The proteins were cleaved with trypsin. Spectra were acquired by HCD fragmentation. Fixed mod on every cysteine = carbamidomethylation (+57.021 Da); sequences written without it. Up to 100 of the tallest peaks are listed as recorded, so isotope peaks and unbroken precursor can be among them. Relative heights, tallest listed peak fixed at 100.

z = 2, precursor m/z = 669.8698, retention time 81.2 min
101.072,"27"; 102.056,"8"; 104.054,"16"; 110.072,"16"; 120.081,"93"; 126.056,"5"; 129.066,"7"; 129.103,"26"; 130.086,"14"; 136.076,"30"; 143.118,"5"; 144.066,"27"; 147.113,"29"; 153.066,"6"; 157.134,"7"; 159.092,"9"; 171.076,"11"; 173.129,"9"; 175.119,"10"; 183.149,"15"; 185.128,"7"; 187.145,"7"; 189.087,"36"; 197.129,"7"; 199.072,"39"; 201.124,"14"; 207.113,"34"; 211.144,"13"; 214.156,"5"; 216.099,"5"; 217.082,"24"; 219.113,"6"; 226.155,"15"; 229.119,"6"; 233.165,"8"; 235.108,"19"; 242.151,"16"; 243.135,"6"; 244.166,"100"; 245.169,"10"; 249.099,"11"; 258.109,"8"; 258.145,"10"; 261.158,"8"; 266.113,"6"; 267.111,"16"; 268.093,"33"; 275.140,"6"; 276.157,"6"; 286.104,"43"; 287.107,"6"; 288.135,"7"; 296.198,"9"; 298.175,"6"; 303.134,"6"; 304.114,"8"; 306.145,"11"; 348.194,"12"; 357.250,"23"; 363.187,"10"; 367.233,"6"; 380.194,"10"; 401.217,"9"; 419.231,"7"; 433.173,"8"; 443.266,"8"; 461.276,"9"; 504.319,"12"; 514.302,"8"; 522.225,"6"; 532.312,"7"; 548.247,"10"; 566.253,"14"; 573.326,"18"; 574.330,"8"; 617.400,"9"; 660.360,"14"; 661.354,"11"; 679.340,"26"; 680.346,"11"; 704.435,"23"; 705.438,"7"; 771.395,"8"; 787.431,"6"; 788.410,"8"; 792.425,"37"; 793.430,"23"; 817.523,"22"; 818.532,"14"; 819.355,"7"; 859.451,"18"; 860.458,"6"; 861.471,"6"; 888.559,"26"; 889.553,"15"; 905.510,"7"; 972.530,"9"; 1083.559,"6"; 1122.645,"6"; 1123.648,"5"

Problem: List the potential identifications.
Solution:
1. DTSFALSIFLPK [almost certain]

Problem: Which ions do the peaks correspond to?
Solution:
m/z 147.113: y1
m/z 244.166: y2
m/z 357.250: y3
m/z 504.319: y4
m/z 617.400: y5
m/z 704.435: y6
m/z 817.523: y7
m/z 888.559: y8
m/z 1122.645: y10
m/z 217.082: b2
m/z 304.114: b3
m/z 522.225: b5
m/z 129.103: y1-H2O
m/z 130.086: y1-NH3
m/z 226.155: y2-H2O
m/z 199.072: b2-H2O
m/z 286.104: b3-H2O
m/z 433.173: b4-H2O
m/z 189.087: a2
m/z 661.354: prec-NH3^2+
m/z 288.135: internal-SFA-H2O
m/z 306.145: internal-SFA
m/z 348.194: internal-SIF
m/z 419.231: internal-SFAL
m/z 461.276: internal-LSIF
m/z 120.081: imm. F
m/z 245.169: y2 13C
m/z 287.107: b3-H2O 13C
m/z 705.438: y6 13C
m/z 818.532: y7 13C
m/z 1123.648: y10 13C

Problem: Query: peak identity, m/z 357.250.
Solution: For m/z 357.250, the assignment is y3: the last 3 residues (LPK), charge 1+.

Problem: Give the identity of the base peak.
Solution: m/z 244.166 is identified as y2, representing the last 2 residues (PK), charge 1+.

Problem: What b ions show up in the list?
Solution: b2, b3 and b5.